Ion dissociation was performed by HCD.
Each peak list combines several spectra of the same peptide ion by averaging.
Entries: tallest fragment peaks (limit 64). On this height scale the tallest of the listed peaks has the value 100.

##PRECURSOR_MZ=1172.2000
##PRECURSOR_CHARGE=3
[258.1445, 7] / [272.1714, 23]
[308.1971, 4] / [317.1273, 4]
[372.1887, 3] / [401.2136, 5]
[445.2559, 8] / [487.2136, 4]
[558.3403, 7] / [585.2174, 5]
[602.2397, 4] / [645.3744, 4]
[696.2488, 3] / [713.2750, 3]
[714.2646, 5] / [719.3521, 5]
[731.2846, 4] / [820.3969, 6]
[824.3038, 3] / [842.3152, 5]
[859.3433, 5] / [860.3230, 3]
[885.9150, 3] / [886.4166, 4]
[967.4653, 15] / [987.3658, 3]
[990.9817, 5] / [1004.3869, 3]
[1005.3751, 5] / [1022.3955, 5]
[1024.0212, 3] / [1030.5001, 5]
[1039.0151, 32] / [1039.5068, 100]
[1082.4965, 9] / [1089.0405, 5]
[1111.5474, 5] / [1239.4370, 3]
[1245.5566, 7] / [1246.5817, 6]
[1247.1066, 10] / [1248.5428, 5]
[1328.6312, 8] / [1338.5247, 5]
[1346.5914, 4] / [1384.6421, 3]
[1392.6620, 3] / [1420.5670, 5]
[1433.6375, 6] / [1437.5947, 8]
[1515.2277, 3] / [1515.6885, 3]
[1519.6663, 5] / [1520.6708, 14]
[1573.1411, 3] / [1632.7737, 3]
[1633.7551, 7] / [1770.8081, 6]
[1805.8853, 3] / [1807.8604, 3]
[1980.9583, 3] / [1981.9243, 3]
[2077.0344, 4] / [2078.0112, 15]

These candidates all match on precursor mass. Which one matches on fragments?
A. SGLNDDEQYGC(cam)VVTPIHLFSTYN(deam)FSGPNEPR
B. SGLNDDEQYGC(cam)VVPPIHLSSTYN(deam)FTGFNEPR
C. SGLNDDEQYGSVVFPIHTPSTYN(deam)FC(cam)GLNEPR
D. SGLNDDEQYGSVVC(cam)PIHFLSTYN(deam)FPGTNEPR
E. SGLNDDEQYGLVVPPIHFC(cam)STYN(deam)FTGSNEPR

SGLNDDEQYGC(cam)VVPPIHLSSTYN(deam)FTGFNEPR, option B.

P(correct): 0.99
Matched peaks: 272.1714 [y2] | 401.2136 [y3] | 719.3521 [y6] | 820.3969 [y7] | 967.4653 [y8] | 1082.4965 [y9] | 1245.5566 [y10] | 1346.5914 [y11] | 1433.6375 [y12] | 1520.6708 [y13] | 1633.7551 [y14] | 1770.8081 [y15] | 885.9150 [y15²⁺] | 1980.9583 [y17] | 990.9817 [y17²⁺] | 2078.0112 [y18] | 1039.5068 [y18²⁺] | 1089.0405 [y19²⁺] | 1247.1066 [y22²⁺] | 1328.6312 [y23²⁺] | 1392.6620 [y24²⁺] | 258.1445 [b3] | 372.1887 [b4] | 487.2136 [b5] | 602.2397 [b6] | 731.2846 [b7] | 859.3433 [b8] | 1022.3955 [b9] | 1239.4370 [b11] | 1338.5247 [b12] | 1437.5947 [b13] | 1030.5001 [y18-H2O²⁺] | 585.2174 [b6-NH3] | 713.2750 [b7-H2O] | 714.2646 [b7-NH3] | 842.3152 [b8-NH3] | 1004.3869 [b9-H2O] | 1005.3751 [b9-NH3] | 1420.5670 [b13-NH3] | 308.1971 [internal-PPI] | 317.1273 [internal-GC(cam)V] | 445.2559 [internal-PPIH] | 558.3403 [internal-PPIHL] | 645.3744 [internal-PPIHLS] | 886.4166 [y15²⁺ 13C]